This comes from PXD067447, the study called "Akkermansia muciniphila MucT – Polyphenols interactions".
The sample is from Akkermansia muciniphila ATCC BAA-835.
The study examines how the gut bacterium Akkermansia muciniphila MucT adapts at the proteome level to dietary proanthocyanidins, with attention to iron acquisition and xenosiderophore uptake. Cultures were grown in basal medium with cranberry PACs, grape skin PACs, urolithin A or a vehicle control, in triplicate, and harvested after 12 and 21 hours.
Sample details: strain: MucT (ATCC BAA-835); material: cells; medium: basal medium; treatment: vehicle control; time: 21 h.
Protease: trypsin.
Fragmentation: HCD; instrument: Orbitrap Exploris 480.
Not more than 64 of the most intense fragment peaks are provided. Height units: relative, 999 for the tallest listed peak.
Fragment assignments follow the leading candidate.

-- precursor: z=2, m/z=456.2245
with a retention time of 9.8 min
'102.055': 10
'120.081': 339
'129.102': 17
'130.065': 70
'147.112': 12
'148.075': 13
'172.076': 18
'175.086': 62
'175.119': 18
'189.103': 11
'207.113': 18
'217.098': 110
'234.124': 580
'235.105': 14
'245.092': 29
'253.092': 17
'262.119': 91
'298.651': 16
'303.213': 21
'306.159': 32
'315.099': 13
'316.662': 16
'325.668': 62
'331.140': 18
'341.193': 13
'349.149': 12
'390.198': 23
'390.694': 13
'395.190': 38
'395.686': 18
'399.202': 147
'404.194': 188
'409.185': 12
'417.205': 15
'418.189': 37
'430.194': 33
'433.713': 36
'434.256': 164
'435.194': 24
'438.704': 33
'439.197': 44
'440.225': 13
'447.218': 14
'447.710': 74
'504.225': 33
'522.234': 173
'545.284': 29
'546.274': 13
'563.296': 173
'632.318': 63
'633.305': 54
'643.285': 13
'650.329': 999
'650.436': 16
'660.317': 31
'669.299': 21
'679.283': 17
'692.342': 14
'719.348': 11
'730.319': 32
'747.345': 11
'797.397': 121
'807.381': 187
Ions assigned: [(147.11, "y1"), (303.21, "y2"), (434.26, "y3"), (563.30, "y4"), (650.33, "y5"), (325.67, "y5++"), (797.40, "y6"), (399.20, "y6++"), (262.12, "b2"), (349.15, "b3"), (129.10, "y1-H2O"), (545.28, "y4-H2O"), (546.27, "y4-NH3"), (632.32, "y5-H2O"), (633.31, "y5-NH3"), (316.66, "y5-H2O++"), (390.20, "y6-H2O++"), (245.09, "b2-NH3"), (331.14, "b3-H2O"), (234.12, "a2"), (447.22, "prec-H2O++"), (447.71, "prec-NH3++"), (504.23, "internal-SEMR"), (102.06, "E immonium"), (120.08, "F immonium")]
Proposed peptide: NFSEMRK
Assignment confidence: high, 99%
Modified residues: none
Precursor error: +1.5 ppm
Intensity explained: 68%
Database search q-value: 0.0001
Protein: Signal recognition particle protein (ffh, B2UPS9)
Precursor neutral mass: 910.434 Da